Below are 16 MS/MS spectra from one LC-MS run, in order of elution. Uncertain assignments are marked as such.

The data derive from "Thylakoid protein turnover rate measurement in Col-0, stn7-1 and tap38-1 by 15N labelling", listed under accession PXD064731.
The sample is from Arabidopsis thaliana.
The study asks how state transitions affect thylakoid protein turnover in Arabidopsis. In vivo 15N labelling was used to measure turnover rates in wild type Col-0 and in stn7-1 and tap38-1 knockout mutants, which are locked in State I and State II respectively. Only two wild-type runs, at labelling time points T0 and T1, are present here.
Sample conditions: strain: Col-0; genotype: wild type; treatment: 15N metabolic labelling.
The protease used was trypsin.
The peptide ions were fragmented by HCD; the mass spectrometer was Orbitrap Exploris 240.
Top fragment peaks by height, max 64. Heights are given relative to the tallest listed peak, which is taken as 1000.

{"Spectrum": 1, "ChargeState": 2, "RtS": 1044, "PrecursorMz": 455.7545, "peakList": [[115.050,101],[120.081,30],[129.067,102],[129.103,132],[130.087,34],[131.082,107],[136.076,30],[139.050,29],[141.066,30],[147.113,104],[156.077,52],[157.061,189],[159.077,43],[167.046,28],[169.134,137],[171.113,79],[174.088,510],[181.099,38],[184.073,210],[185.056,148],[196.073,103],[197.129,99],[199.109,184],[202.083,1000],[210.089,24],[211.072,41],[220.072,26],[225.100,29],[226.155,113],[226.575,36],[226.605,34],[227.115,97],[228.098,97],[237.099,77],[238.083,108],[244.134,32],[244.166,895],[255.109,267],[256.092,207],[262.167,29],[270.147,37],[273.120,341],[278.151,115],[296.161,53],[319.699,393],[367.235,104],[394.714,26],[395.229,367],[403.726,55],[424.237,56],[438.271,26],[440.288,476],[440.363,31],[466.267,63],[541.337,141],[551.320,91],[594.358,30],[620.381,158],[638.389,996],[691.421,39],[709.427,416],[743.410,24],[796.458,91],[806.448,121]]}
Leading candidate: NSAPTPVPK (confidence 99%)
PTMs: none
Bond coverage: 7 of 8
Precursor neutral mass: 909.494 Da
Order not fixed by the main ion series: P6-V7
Ions assigned: 129.103 is y1-18, 130.087 is y1-17, 131.082 is int SA-28, 141.066 is int SA-18, 147.113 is y1, 159.077 is int SA, 169.134 is int PV-28, 171.113 is int PT-28, 174.088 is a2, 181.099 is int PT-18, 184.073 is b2-18, 185.056 is b2-17, 197.129 is int PV, 199.109 is int PT, 202.083 is b2, 226.155 is y2-18, 244.166 is y2, 255.109 is b3-18, 256.092 is b3-17, 262.167 is y5-18(2+), 270.147 is int APT, 273.120 is b3, 278.151 is int PTP-18, 296.161 is int PTP, 319.699 is y6(2+), 395.229 is int PTPV, 440.288 is y4, 541.337 is y5, 620.381 is y6-18, 638.389 is y6, 691.421 is y7-18, 709.427 is y7, 796.458 is y8

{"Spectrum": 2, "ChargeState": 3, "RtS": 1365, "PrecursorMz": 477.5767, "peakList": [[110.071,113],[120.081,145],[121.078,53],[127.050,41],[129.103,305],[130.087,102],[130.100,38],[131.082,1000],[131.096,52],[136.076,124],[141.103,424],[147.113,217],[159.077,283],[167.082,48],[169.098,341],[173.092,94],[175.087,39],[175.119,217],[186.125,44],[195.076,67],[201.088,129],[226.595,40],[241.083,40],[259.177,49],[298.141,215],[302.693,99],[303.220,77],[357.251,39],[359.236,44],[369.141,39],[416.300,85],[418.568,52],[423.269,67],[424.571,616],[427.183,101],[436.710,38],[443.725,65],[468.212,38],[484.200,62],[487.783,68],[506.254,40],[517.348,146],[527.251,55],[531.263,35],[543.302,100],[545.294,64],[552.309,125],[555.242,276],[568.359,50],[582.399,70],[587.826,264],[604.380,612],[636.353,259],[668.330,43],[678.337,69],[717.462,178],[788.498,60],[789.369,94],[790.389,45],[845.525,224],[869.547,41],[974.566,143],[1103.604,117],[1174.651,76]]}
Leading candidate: KVESTPPDGMELK (confidence 90%)
PTMs: none
Bond coverage: 3 of 12
From protein: Protein SGT1 homolog B (SGT1B, Q9SUT5)
Precursor neutral mass: 1429.708 Da
Order not fixed by the main ion series: K1-T5, P7-L12
Ions assigned: 129.103 is y1-18, 130.087 is y1-17, 147.113 is y1, 443.725 is y8(2+), 545.294 is b5, 789.369 is y7

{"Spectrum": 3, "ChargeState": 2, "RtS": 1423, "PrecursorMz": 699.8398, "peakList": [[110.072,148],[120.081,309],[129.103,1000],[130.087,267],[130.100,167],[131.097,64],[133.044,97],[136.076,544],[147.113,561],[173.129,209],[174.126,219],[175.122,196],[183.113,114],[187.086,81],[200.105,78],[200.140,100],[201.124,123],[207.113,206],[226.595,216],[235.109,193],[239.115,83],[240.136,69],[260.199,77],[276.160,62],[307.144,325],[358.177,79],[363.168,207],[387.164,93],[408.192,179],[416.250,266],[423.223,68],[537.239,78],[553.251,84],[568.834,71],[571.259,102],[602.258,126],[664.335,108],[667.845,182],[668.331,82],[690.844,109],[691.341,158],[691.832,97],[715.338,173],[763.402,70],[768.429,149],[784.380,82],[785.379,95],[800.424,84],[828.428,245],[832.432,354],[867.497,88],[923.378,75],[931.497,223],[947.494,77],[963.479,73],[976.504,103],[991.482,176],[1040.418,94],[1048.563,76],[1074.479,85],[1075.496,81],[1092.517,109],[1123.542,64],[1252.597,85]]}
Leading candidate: RDDTNILYTC[Carbamidomethyl]K (confidence 99%)
PTMs: carbamidomethylation on C10
Bond coverage: 7 of 10
Precursor neutral mass: 1397.665 Da
Order not fixed by the main ion series: R1-D3, T4-N5
Ions assigned: 129.103 is y1-18, 130.087 is y1-17, 133.044 is C(cam) immonium, 136.076 is Y immonium, 147.113 is y1, 307.144 is y2, 358.177 is b6(2+), 387.164 is b3, 408.192 is y3, 553.251 is y4-18, 571.259 is y4, 602.258 is b5, 690.844 is prec-18(2+), 691.341 is prec-18(2+) isotope, 715.338 is b6, 800.424 is a7, 828.428 is b7, 991.482 is b8, 1075.496 is b9-17, 1092.517 is b9

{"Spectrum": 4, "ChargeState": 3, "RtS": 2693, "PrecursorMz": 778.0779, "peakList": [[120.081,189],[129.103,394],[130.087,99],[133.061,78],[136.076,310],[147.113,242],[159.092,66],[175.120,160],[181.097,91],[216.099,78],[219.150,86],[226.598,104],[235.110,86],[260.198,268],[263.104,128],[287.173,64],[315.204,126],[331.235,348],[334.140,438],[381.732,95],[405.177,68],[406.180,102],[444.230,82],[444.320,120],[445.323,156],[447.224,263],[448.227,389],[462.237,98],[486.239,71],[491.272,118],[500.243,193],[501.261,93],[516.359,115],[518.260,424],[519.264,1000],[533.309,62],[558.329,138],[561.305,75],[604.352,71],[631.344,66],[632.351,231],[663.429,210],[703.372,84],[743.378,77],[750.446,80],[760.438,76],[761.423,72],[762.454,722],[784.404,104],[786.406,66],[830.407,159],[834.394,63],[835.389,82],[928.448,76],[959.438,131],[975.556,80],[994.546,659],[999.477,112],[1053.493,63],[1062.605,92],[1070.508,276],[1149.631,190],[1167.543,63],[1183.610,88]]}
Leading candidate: KLAEQDENAAISSNVPYTIIR (confidence 90%)
PTMs: none
Bond coverage: 8 of 20
Precursor neutral mass: 2331.212 Da
Order not fixed by the main ion series: K1-N8, N14-V15, P16-I20
Ions assigned: 136.076 is Y immonium, 175.120 is y1, 381.732 is y6(2+), 500.243 is b9(2+), 762.454 is y6, 928.448 is b8, 975.556 is y8, 999.477 is b9, 1053.493 is b10-17, 1062.605 is y9, 1070.508 is b10, 1149.631 is y10, 1183.610 is b11

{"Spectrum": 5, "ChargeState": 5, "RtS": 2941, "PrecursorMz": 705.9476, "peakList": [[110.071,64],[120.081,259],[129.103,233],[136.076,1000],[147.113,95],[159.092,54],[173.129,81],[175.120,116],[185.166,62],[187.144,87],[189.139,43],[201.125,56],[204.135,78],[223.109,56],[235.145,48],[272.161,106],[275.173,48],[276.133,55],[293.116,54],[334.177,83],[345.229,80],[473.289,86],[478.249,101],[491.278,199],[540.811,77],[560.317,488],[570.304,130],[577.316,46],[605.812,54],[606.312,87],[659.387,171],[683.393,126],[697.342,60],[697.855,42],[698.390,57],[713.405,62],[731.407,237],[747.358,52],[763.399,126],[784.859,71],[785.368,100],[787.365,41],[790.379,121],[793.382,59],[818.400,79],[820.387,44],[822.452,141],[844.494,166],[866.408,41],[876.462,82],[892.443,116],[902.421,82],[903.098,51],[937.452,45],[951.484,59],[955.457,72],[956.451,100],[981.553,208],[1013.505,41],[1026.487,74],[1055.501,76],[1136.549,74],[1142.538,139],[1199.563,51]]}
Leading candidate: GKGM[Oxidation]VDSVFQAPMGTGTHHAVLSSYEYVSQGLR (confidence 90%)
PTMs: oxidation on M4
Bond coverage: 11 of 32
Precursor neutral mass: 3524.702 Da
Order not fixed by the main ion series: G1-V8, Q10-A11, P12-H18, H19-Y25, G31-L32
Ions assigned: 110.071 is H immonium, 120.081 is F immonium, 136.076 is Y immonium, 173.129 is int LS-28, 175.120 is y1, 201.125 is int LS, 293.116 is int YE, 334.177 is int SVF, 345.229 is y3, 473.289 is y4, 560.317 is y5, 570.304 is y15(3+), 659.387 is y6, 790.379 is b8, 822.452 is y7, 937.452 is b9, 951.484 is y8, 956.451 is b27(3+), 1136.549 is b11

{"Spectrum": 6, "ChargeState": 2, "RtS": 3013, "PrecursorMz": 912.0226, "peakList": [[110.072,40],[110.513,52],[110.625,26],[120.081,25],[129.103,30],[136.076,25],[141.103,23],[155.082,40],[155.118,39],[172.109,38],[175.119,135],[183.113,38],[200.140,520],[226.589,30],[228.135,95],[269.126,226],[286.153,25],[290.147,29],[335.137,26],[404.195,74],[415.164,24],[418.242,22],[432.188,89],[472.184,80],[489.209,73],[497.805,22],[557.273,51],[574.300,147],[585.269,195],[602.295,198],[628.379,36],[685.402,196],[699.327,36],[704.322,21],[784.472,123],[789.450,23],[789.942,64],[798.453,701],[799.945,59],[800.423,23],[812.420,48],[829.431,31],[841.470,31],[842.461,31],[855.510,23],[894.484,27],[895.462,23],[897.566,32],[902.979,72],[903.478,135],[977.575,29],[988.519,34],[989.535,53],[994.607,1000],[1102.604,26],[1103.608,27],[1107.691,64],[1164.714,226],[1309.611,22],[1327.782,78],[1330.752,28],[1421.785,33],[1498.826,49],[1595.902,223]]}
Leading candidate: NIPGNYGLPIVGPIKDR (confidence 99%)
PTMs: none
Bond coverage: 11 of 16
Precursor neutral mass: 1822.031 Da
Order not fixed by the main ion series: N1-I2, P3-N5, P9-I10, P13-I14
Ions assigned: 136.076 is Y immonium, 155.082 is int PG, 175.119 is y1, 200.140 is a2, 228.135 is b2, 269.126 is int PGN, 290.147 is y2, 335.137 is int GNY, 418.242 is y3, 432.188 is int PGNY, 489.209 is int PGNYG, 497.805 is y9(2+), 602.295 is int PGNYGL, 628.379 is y5, 685.402 is y6, 784.472 is y7, 789.450 is y15-18(2+), 789.942 is y15-17(2+), 798.453 is y15(2+), 977.575 is y9-17, 994.607 is y9, 1107.691 is y10, 1164.714 is y11, 1327.782 is y12, 1595.902 is y15

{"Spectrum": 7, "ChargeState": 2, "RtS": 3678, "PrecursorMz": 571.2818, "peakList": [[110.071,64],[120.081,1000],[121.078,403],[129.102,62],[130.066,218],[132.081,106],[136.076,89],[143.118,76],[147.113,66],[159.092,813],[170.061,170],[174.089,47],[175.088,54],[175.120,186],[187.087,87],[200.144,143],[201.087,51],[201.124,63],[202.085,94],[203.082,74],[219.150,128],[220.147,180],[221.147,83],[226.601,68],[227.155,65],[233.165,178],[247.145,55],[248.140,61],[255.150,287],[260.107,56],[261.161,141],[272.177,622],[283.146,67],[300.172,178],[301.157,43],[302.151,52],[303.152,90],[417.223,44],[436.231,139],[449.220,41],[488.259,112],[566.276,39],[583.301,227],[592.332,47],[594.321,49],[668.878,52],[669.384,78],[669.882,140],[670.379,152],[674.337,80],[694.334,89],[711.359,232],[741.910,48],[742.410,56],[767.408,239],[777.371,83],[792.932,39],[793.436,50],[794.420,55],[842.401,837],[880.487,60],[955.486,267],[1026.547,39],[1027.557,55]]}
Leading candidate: WLMQFGGFR (confidence 99%)
PTMs: none
Bond coverage: 6 of 8
Precursor neutral mass: 1140.549 Da
Order not fixed by the main ion series: G6-F8
Ions assigned: 120.081 is F immonium, 159.092 is W immonium, 175.120 is y1, 260.107 is int MQ, 272.177 is a2, 300.172 is b2, 436.231 is y4, 566.276 is y5-17, 583.301 is y5, 694.334 is y6-17, 711.359 is y6, 842.401 is y7, 955.486 is y8

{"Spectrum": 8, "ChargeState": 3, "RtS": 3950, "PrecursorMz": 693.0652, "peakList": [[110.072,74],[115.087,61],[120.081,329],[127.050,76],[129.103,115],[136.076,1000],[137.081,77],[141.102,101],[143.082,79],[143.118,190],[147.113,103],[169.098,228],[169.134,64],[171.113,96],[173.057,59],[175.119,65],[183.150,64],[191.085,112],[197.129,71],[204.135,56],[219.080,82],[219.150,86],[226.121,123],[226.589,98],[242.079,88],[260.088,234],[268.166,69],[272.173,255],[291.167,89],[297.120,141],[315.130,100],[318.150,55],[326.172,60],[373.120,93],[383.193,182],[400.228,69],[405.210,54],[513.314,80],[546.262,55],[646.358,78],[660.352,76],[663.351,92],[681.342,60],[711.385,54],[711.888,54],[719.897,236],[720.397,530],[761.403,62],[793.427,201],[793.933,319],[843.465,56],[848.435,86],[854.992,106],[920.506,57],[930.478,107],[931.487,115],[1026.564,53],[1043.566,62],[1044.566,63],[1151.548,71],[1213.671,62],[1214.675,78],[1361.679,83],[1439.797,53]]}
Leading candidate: VPATPVGAHTLLSYLAEPLK (confidence 90%)
PTMs: none
Bond coverage: 7 of 19
Precursor neutral mass: 2076.174 Da
Order not fixed by the main ion series: V1-P2, P5-T10, S13-L19
Ions assigned: 110.072 is H immonium, 129.103 is y1-18, 136.076 is Y immonium, 137.081 is Y immonium isotope, 147.113 is y1, 169.134 is a2, 197.129 is b2, 268.166 is b3, 719.897 is y13-17(2+), 854.992 is y16(2+), 920.506 is y8, 931.487 is b10, 1026.564 is b11-18, 1044.566 is b11
Probably co-isolated: GDSMVFPQGLLHFQLNSGK (3+, m/z 692.35): 173.057 is b2, 204.135 is y2, 260.088 is b3, 291.167 is y3, 405.210 is y4, 646.358 is y6, 793.427 is y7, 930.478 is y8, 1043.566 is y9, 1213.671 is y11

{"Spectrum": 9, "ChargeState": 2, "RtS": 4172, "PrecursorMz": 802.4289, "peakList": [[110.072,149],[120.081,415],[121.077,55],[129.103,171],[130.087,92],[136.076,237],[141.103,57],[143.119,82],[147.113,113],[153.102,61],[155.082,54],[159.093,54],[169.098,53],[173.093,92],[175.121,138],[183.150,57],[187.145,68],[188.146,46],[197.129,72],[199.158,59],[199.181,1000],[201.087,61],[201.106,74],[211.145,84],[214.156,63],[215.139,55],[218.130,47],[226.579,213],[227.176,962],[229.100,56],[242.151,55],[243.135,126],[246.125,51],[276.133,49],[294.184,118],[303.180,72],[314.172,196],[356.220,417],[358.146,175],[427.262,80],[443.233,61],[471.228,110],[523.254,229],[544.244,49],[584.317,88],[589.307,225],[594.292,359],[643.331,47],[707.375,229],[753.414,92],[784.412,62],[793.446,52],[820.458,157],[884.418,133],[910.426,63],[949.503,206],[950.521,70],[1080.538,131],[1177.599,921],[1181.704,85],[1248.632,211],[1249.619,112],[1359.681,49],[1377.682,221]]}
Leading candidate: ILEAPMEIIAGGDFK (confidence 99%)
PTMs: none
Bond coverage: 11 of 14
Precursor neutral mass: 1602.843 Da
Order not fixed by the main ion series: G11-D13
Ions assigned: 120.081 is F immonium, 129.103 is y1-18, 130.087 is y1-17, 141.103 is int AP-28, 147.113 is y1, 169.098 is int AP, 173.093 is int EA-28, 199.181 is a2, 201.087 is int EA, 201.106 is int PM-28, 215.139 is int LE-28, 227.176 is b2, 229.100 is int PM, 242.151 is int IAG, 243.135 is int LE, 294.184 is y2, 314.172 is int LEA, 356.220 is b3, 358.146 is int PME, 427.262 is b4, 471.228 is int PMEI, 523.254 is y5, 584.317 is int PMEII, 589.307 is y11(2+), 594.292 is y6, 707.375 is y7, 820.458 is y8, 949.503 is y9, 1080.538 is y10, 1177.599 is y11, 1248.632 is y12, 1377.682 is y13

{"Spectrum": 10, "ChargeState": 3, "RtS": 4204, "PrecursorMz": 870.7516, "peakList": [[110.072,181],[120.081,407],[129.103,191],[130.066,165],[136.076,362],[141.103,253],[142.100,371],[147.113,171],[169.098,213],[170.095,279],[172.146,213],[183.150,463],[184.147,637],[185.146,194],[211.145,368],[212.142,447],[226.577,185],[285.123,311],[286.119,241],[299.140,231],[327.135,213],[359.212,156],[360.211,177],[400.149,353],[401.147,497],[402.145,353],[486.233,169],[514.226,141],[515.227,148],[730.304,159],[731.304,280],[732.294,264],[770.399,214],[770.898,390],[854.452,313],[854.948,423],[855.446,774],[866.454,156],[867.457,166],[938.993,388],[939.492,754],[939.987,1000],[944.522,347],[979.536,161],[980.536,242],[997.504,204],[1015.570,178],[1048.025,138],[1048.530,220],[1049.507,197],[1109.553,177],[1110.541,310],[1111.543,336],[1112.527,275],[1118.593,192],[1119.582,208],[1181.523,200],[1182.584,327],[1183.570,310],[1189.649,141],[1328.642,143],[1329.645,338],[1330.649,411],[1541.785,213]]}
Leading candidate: YYYFDSDNLITEAAGGNVSAQALK (confidence 60%)
Precursor neutral mass: 2609.233 Da
Ions assigned: 120.081 is F immonium, 129.103 is y1-18, 136.076 is Y immonium, 147.113 is y1, 299.140 is a2, 327.135 is b2, 944.522 is y10, 1015.570 is y11

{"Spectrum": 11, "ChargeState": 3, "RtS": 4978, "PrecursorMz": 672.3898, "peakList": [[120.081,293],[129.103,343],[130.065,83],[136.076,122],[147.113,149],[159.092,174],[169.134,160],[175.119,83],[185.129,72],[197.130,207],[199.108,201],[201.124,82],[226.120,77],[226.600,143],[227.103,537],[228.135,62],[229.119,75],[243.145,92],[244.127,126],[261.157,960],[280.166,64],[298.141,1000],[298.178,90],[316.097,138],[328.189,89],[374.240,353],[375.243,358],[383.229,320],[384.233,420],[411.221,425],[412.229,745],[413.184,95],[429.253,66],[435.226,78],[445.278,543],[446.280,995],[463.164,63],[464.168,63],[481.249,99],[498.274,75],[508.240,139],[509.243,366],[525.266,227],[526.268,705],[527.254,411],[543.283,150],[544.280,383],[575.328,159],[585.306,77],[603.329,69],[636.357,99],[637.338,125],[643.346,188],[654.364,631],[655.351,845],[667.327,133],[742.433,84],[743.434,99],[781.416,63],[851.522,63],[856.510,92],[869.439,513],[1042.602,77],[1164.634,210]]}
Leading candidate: EVVLPSLIPVVPEPELER (confidence 90%)
PTMs: none
Bond coverage: 6 of 17
Precursor neutral mass: 2014.148 Da
Order not fixed by the main ion series: E1-V2, L4-I8, P9-V11, P12-E13, P14-E17
Ions assigned: 175.119 is y1, 201.124 is a2, 229.119 is b2, 328.189 is b3, 435.226 is y7(2+), 643.346 is y5, 851.522 is b8, 869.439 is y7, 1164.634 is y10

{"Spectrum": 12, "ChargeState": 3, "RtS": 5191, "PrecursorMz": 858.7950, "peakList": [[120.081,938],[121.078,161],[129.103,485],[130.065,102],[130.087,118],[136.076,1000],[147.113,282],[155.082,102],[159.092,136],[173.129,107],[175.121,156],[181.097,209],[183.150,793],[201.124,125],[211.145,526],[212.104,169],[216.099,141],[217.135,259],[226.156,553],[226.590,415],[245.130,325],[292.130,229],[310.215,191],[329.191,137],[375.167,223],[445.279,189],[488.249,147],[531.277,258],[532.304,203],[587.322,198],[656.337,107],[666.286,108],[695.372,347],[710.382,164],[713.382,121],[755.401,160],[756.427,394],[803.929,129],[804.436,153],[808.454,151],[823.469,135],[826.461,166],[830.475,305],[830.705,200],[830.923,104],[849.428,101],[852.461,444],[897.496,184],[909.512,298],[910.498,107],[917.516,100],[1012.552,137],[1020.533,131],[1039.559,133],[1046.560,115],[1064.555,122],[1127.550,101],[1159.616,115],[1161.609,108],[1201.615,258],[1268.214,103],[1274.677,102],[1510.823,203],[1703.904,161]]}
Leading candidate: YQPNYIVSVPLVYETLYSGIQK (confidence 99%)
PTMs: none
Bond coverage: 13 of 21
Precursor neutral mass: 2573.363 Da
Order not fixed by the main ion series: P3-Y5, I6-V9, Y13-E14, G19-Q21
Ions assigned: 129.103 is y1-18, 130.087 is y1-17, 136.076 is Y immonium, 147.113 is y1, 292.130 is b2, 310.215 is int VPL, 375.167 is int PNY, 445.279 is y4, 488.249 is int PNYI, 532.304 is y5, 587.322 is int PNYIV, 666.286 is b5, 695.372 is y6, 804.436 is y21(3+), 808.454 is y7, 909.512 is y8, 1020.533 is y9-18, 1064.555 is b9, 1161.609 is b10, 1201.615 is y10, 1274.677 is b11, 1510.823 is y13
Probably co-isolated: LPPFITNLFAFLQPKPPPATIDANAPKPTGEK (4+, m/z 858.48): 211.145 is b2, 531.277 is y5, 756.427 is y7, 1012.552 is y10, 1703.904 is y17

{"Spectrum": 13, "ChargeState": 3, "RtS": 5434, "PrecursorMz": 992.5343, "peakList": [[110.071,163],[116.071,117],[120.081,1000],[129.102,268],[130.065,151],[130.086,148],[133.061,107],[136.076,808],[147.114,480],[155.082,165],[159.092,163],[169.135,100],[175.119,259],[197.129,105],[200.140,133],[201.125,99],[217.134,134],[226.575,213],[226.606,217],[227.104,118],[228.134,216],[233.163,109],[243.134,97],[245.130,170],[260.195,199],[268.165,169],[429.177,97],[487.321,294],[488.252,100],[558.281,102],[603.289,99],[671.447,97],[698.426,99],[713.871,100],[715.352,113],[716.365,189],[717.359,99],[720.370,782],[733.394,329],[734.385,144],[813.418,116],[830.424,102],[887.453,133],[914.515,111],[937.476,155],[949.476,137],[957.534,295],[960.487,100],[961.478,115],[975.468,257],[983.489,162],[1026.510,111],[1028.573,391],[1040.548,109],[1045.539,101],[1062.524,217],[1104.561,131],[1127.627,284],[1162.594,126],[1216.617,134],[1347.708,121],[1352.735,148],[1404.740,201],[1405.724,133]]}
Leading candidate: SGFTLNIIDTPGLIEGGYVNDQAINIIK (confidence 90%)
PTMs: none
Bond coverage: 12 of 27
Precursor neutral mass: 2974.581 Da
Order not fixed by the main ion series: S1-I7, I8-T10, P11-G12, L13-E15, G17-Y18, D21-Q22, A23-I24, N25-I26
Ions assigned: 120.081 is F immonium, 129.102 is y1-18, 130.086 is y1-17, 136.076 is Y immonium, 147.114 is y1, 155.082 is int PG, 200.140 is int LN-28, 228.134 is int LN, 243.134 is int IE, 260.195 is y2, 268.165 is int PGL, 487.321 is y4, 488.252 is b5-18, 603.289 is b6-17, 671.447 is y6, 716.365 is b7-17, 733.394 is b7, 914.515 is y8, 957.534 is y18(2+), 1028.573 is y9, 1045.539 is b10-17, 1127.627 is y10, 1216.617 is b12, 1347.708 is y12, 1404.740 is y13

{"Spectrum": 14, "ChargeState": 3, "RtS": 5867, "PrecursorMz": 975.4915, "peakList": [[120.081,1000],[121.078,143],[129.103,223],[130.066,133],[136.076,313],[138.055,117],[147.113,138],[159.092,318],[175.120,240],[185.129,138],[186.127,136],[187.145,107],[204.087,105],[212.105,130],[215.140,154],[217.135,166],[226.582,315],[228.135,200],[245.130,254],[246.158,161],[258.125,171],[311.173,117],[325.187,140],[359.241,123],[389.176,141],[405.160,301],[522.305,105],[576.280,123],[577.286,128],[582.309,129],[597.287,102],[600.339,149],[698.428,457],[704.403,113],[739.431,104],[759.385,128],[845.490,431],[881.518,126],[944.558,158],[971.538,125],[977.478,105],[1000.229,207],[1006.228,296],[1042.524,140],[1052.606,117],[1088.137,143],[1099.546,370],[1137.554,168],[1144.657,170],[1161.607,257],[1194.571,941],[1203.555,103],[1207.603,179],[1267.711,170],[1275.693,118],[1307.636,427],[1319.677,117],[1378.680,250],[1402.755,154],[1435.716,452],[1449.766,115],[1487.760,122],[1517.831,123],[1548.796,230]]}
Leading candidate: TLVSSWIEPLQEEAELGYEIDYLAR (confidence 90%)
PTMs: none
Bond coverage: 7 of 24
Precursor neutral mass: 2923.453 Da
Order not fixed by the main ion series: T1-L2, V3-L16, Y18-D21
Ions assigned: 136.076 is Y immonium, 159.092 is W immonium, 175.120 is y1, 187.145 is a2, 215.140 is b2, 246.158 is y2, 359.241 is y3, 522.305 is y4, 1042.524 is y8, 1099.546 is y9

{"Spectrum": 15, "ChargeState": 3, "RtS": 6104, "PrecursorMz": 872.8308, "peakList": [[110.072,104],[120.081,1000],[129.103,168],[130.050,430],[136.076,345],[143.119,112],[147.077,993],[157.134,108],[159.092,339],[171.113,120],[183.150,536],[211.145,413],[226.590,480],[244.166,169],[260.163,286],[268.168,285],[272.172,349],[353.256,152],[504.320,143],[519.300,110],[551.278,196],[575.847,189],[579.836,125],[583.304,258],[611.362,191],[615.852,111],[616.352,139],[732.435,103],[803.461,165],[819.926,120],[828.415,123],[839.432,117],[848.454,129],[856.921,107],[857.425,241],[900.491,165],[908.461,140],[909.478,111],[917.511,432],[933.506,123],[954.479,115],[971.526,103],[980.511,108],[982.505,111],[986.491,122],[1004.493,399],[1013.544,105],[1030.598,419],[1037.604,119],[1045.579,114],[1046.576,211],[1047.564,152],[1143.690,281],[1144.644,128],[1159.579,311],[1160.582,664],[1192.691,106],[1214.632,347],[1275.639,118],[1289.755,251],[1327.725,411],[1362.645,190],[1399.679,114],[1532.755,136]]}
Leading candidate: ELEKEEVFPLLPPPLVVEANLLQ (confidence 90%)
PTMs: none
Bond coverage: 8 of 22
Precursor neutral mass: 2615.471 Da
Order not fixed by the main ion series: E1-V7, P13-L21
Ions assigned: 120.081 is F immonium, 130.050 is y1-17, 147.077 is y1, 260.163 is y2, 504.320 is int PPPLV, 551.278 is b9(2+), 857.425 is b7, 986.491 is b8-18, 1004.493 is b8, 1192.691 is y11, 1214.632 is b10, 1289.755 is y12, 1327.725 is b11

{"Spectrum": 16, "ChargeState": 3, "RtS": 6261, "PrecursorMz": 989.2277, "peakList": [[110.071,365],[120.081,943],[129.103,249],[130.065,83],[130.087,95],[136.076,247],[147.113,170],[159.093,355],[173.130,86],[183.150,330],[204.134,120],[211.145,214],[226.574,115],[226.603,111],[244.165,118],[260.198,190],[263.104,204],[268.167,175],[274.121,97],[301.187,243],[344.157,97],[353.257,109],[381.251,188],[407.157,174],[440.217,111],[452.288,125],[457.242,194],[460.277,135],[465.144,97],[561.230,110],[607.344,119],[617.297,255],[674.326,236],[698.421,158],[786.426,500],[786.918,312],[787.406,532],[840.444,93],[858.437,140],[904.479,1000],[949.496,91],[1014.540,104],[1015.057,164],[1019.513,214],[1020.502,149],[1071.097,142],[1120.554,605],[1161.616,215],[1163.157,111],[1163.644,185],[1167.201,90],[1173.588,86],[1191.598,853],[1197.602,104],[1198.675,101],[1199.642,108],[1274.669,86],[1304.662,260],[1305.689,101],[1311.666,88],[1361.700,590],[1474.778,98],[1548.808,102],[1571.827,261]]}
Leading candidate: ISGAQLAAILPLAVVHTLGNLFTNM[Oxidation]SLGK (confidence 90%)
PTMs: oxidation on M25
Bond coverage: 7 of 28
Precursor neutral mass: 2964.661 Da
Order not fixed by the main ion series: I1-Q5, A8-I9, L10-L18, G19-L27
Ions assigned: 110.071 is H immonium, 120.081 is F immonium, 129.103 is y1-18, 130.087 is y1-17, 147.113 is y1, 173.130 is a2, 204.134 is y2, 440.217 is b5-17, 457.242 is b5, 1071.097 is y20(2+), 1163.157 is y22(2+), 1197.602 is y11, 1198.675 is y23(2+)